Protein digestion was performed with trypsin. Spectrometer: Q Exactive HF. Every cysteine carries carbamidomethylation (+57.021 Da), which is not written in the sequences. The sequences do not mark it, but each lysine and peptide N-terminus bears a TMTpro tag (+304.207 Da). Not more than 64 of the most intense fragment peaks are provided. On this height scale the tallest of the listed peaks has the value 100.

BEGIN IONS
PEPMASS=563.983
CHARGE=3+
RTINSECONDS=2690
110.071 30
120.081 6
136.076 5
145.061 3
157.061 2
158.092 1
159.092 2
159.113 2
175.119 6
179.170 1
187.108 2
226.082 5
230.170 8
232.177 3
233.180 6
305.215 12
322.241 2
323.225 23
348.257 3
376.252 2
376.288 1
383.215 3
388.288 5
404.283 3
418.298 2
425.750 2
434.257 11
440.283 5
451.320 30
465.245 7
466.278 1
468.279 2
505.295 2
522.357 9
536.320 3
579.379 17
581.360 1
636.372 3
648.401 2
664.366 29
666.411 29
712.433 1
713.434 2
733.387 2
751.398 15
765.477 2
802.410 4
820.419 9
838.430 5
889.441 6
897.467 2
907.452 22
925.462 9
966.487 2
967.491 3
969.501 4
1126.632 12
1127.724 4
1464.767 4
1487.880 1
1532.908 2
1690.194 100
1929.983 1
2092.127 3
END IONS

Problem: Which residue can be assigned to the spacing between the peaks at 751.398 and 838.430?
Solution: Between the peaks lies a gap of 87.032, matching serine (S), for which the residue mass is 87.032.

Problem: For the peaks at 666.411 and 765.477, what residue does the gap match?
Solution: Between the peaks lies a gap of 99.066, matching valine (V), for which the residue mass is 99.068.

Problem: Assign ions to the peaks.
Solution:
- 451.320: y1
- 522.357: y2
- 579.379: y3
- 666.411: y4
- 765.477: y5
- 434.257: b1
- 664.366: b3
- 751.398: b4
- 838.430: b5
- 925.462: b6
- 648.401: y4-H2O
- 733.387: b4-H2O
- 820.419: b5-H2O
- 907.452: b6-H2O
- 636.372: a3
- 897.467: a6
- 305.215: cleaved tag

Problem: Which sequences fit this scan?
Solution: EMVSSSVSGAK 99%

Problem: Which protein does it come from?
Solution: Perilipin (Plin3, A0A8I6A147), residues 140 to 150.

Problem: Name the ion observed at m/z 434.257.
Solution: m/z 434.257, ion b1, the first residue (E), charge 1+.

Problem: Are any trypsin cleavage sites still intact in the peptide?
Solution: There are none.